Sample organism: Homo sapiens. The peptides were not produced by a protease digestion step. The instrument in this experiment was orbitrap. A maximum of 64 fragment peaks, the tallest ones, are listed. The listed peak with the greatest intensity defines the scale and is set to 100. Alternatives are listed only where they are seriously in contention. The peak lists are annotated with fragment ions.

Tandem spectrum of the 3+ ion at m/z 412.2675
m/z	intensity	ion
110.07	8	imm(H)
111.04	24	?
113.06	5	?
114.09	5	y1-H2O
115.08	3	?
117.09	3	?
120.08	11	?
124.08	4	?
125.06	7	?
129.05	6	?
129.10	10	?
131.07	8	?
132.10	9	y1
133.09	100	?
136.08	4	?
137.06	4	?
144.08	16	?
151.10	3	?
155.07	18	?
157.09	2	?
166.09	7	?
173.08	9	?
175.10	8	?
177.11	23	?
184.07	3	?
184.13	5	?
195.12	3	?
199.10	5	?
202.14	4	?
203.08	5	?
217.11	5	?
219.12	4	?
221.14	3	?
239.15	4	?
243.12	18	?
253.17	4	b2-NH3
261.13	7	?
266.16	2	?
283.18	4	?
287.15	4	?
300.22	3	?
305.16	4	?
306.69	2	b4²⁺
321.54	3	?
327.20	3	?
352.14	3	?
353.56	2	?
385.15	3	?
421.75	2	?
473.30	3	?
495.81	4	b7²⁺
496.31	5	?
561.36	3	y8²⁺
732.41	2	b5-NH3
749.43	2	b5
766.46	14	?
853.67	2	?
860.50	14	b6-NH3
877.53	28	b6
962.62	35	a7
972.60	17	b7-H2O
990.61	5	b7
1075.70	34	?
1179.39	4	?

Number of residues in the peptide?
9 residues long.

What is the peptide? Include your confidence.
LRWRHKLLL (prob. 99%)

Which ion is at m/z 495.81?
m/z 495.81, ion b7²⁺, the first 7 residues (LRWRHKL), charge 2+.

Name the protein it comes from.
UDP-N-acetylglucosamine--dolichyl-phosphate N-acetylglucosaminephosphotransferase (DPAGT1, Q9H3H5), residues 120 to 128.

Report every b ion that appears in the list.
b4, b5, b6 and b7.

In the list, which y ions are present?
y1 and y8.